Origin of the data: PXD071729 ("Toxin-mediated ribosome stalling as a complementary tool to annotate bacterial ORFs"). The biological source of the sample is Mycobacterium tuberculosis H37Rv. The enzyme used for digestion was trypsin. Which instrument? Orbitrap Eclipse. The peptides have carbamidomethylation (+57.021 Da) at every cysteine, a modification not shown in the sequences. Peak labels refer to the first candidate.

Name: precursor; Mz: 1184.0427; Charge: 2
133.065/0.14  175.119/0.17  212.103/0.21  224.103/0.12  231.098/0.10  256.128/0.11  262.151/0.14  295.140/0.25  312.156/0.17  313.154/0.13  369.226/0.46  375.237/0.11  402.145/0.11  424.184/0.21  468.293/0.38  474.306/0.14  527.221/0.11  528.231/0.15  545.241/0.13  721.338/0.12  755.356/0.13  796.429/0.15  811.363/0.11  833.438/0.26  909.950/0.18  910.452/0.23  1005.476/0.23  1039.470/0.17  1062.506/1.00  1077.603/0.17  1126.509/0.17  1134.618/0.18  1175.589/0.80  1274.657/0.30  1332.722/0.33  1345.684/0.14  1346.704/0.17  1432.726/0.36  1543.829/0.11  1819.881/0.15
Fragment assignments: {"175.119": "y1", "262.151": "y2", "375.237": "y3", "474.306": "y4", "833.438": "y7", "1005.476": "y9", "1062.506": "y10", "1175.589": "y11", "1274.657": "y12", "1345.684": "y13", "1432.726": "y14", "256.128": "internal PTG"}
Sequence: ACATEPTGM(+15.99)SAVLGGDETEVLSR
Assignment confidence: 99%
Formula: C95H159N27O39S2
Calculated monoisotopic mass: 2366.0730 Da
Error: -0.9 ppm
Bond coverage: 11 of 22
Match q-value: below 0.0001
Order not fixed by the main ion series: A1-M9, G15-D16, E17-E19
Likely also present: TEPVDSEAGVALPSPQNGEQPNPTGPALNVDVPPR (3+, m/z 1183.92): b2 231.098, y3 369.226, y4 468.293, y7 796.429, y10 1077.603, y11 1134.618, y13 1332.722, y15 1543.829